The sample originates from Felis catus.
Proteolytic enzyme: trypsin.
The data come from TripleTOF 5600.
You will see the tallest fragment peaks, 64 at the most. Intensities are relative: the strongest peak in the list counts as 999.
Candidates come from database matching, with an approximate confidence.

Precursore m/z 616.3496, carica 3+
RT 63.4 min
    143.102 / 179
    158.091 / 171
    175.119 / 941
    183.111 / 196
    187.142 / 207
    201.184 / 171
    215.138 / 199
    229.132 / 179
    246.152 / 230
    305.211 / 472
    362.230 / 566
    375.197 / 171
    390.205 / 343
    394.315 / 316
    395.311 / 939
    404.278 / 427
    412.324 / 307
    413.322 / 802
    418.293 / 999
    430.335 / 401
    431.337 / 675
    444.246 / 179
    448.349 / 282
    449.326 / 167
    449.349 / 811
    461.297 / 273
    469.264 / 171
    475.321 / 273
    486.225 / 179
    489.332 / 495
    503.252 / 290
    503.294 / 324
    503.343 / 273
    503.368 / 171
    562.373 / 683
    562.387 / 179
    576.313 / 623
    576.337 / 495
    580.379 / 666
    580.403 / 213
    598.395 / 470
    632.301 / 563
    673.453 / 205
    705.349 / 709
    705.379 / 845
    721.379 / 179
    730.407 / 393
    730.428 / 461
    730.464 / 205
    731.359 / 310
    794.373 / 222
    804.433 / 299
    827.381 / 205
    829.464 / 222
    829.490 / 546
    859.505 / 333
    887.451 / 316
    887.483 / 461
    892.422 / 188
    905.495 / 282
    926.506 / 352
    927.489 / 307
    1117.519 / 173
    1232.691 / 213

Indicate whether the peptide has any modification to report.
Yes. Modification entry: an iTRAQ 8-plex tag on the N-terminus.

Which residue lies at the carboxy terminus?
Residue: arginine (R).

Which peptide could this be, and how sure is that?
[iTRAQ8plex]-GVDEVTIVNILTNR - confident, 99%

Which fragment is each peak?
y1-NH3+ (158.091), y1+ (175.119), cleaved tag (305.211), b1+ (362.230), y3+ (390.205), b2+ (461.297), y4+ (503.294), b3+ (576.337), b4+ (705.379), y6+ (730.428), b5+ (804.433), y7+ (829.490), b6-H2O+ (887.483), b6+ (905.495)

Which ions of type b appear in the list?
b1, b2, b3, b4, b5 and b6.

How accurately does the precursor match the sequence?
theoretical_mz=616.3562; error=-10.7 ppm.